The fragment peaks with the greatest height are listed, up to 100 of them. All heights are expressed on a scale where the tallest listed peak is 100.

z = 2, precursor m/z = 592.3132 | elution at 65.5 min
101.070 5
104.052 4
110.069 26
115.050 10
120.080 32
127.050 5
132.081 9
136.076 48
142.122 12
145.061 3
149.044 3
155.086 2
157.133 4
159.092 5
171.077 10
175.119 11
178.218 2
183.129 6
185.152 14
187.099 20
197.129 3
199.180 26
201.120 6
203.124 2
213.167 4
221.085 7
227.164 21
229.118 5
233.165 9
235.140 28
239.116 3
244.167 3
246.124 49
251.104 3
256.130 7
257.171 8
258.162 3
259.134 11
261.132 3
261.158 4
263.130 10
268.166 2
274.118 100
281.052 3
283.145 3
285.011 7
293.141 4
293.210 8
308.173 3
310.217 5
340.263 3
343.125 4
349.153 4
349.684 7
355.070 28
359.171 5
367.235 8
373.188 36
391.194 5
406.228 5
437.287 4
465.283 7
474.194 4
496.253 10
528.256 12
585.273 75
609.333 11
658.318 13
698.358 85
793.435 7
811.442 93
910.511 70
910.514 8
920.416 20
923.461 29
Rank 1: SWVILGHSER
Conf.: 99%
Modifications: none
Explained intensity: 53%
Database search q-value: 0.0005
Neutral mass: 1182.612 Da
Cleavage: one end was not made by the enzyme
Order not shown by the fragments: S1-W2, S8-E9
Interpreted peaks: 110.069 [immonium H]; 159.092 [immonium W]; 175.119 [y1]; 246.124 [a2]; 274.118 [b2]; 293.141 [y5++]; 308.173 [internal LGH]; 349.684 [y6++]; 373.188 [b3]; 391.194 [y3]; 406.228 [y7++]; 496.253 [b9-H2O++]; 528.256 [y4]; 585.273 [y5]; 698.358 [y6]; 793.435 [b7]; 811.442 [y7]; 910.511 [y8]

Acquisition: Organism: Acipenser baerii. Protease for the digest: trypsin. Mass spectrometer used: Orbitrap Exploris 480.